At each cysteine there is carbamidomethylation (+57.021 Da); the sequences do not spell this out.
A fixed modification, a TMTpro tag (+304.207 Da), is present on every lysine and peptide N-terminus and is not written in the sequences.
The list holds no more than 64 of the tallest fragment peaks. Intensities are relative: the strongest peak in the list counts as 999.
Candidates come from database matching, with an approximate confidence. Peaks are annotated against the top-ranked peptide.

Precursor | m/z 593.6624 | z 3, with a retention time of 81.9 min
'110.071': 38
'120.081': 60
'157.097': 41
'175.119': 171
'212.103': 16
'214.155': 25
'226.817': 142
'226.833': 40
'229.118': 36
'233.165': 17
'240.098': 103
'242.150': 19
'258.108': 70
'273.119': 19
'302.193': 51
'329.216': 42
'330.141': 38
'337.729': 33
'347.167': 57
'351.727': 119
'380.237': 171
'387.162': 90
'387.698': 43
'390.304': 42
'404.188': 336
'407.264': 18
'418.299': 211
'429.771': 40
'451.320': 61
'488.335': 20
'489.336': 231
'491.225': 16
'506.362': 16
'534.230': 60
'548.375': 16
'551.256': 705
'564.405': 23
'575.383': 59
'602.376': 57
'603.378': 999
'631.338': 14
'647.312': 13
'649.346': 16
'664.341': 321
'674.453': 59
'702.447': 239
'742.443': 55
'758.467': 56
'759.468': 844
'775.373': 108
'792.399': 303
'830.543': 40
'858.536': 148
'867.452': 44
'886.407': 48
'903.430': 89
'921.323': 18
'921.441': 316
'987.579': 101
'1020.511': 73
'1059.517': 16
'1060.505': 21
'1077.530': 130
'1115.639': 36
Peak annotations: 603.378 = b3, 759.468 = b5, 551.256 = y5, 404.188 = y4, 664.341 = y6, 921.441 = y8, 792.399 = y7, 702.447 = b4, 489.336 = b2, 418.299 = b1, 175.119 = y1, 858.536 = b6, 1077.530 = y10, 775.373 = y7-NH3, 240.098 = internal EQ-H2O, 987.579 = b7, 387.162 = y4-NH3, 903.430 = y8-H2O, 1020.511 = y9, 258.108 = internal EQ, 534.230 = y5-NH3, 120.081 = imm(F), 674.453 = a4, 575.383 = a3, 347.167 = y3, 742.443 = b5-NH3, 387.698 = y7-H2O^2+, 390.304 = a1, 157.097 = internal VG, 830.543 = a6, 330.141 = y3-NH3, 1115.639 = b8, 229.118 = internal VE, 214.155 = internal QI-CO, 1060.505 = y10-NH3, 273.119 = y2-NH3, 242.150 = internal QI, 1059.517 = y10-H2O, 647.312 = y6-NH3
Best candidate: LANVGVEQIFGGDR
Assignment confidence: high, 99%
Modifications: only the fixed ones
Calculated mass: 1777.9647 Da
Precursor mass error: +0.4 ppm
Bonds covered: 12 of 13
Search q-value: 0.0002
Order taken from the database: G12-D13

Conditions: Peptides were produced with trypsin as the protease. Spectra from Orbitrap Fusion Lumos.